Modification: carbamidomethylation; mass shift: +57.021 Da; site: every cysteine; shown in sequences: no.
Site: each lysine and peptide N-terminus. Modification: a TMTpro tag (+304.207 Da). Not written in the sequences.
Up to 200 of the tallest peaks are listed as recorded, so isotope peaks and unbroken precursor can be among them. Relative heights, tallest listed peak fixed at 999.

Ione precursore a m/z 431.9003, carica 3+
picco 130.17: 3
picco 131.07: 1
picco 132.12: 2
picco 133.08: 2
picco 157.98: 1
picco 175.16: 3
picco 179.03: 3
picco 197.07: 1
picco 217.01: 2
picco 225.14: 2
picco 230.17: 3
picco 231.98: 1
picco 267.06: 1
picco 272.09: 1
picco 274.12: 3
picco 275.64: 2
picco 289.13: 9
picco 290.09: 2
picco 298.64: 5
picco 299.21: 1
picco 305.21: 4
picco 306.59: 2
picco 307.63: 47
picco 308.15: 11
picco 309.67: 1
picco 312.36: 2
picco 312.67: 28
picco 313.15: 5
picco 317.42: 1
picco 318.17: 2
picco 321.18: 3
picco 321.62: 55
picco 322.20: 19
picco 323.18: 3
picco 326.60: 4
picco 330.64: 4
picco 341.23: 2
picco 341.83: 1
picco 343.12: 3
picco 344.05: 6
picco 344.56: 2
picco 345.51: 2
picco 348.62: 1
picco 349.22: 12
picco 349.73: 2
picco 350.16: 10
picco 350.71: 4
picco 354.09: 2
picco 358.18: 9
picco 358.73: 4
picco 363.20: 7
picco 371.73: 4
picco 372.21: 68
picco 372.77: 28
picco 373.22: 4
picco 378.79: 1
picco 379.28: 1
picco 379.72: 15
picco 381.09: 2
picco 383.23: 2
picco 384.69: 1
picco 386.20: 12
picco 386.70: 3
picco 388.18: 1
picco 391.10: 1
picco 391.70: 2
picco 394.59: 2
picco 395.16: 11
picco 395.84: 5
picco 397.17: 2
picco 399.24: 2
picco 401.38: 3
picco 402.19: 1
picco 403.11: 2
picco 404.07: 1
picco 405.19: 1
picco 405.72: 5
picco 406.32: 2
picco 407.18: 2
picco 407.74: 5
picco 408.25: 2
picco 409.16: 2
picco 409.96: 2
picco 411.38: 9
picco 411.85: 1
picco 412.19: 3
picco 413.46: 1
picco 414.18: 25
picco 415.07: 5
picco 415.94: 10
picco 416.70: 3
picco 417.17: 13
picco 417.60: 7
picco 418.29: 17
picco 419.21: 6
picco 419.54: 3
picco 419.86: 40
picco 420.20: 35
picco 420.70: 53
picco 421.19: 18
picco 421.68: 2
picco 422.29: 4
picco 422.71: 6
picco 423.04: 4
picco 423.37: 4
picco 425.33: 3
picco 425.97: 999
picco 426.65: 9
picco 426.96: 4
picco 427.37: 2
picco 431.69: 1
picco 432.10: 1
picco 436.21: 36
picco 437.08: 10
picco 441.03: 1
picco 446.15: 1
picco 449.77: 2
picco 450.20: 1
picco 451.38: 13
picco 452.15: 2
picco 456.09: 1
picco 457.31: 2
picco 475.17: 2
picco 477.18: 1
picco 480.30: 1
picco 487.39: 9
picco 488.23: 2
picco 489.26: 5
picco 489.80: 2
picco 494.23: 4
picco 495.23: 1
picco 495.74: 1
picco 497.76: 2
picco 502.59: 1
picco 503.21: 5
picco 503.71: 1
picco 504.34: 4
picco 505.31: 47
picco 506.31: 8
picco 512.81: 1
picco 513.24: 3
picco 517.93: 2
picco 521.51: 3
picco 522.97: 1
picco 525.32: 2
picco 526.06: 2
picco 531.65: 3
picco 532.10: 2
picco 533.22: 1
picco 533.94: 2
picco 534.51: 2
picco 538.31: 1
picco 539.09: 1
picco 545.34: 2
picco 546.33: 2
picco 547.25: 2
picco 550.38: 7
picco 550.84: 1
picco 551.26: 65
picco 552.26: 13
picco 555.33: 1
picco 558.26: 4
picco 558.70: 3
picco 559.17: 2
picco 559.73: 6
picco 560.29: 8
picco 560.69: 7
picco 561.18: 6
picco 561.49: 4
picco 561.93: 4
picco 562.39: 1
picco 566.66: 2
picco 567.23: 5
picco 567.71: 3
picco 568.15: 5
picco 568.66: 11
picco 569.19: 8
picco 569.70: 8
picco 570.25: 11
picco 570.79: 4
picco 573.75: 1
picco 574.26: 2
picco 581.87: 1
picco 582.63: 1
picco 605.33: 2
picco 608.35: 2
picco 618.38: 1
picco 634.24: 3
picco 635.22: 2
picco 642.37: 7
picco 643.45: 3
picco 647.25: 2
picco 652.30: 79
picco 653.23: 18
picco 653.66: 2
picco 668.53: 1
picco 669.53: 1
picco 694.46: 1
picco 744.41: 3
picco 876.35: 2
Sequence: ISHTDFGGR (confidence 98%)
PTMs: only the fixed ones
Elemental formula: C50[13C]7H89N15[15N]2O17
Calculated mass: 1292.6798 Da
Intensity explained: 63%
Protein match: Alkaline serine exoprotease A (KY5_5185, A0A291QFG7)
Protein positions: 170-178
Organism: Streptomyces formicae
Ion assignments: [(321.62, "b3++"), (372.21, "b4++"), (420.70, "b5-H2O++"), (425.97, "parent-H2O+++"), (436.21, "y4"), (437.08, "y4 isotope"), (505.31, "b2"), (506.31, "b2 isotope"), (551.26, "y5"), (552.26, "y5 isotope"), (652.30, "y6"), (653.23, "y6 isotope")]

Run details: The sample was taken from Streptomyces formicae. Sample conditions: material: whole-cell biomass; medium: SFM agar; time: 5 days growth. Digestion enzyme: trypsin. Acquisition details: instrument Orbitrap Eclipse, fragmentation CID. MS2 resolution: low (0.5 m/z tolerance).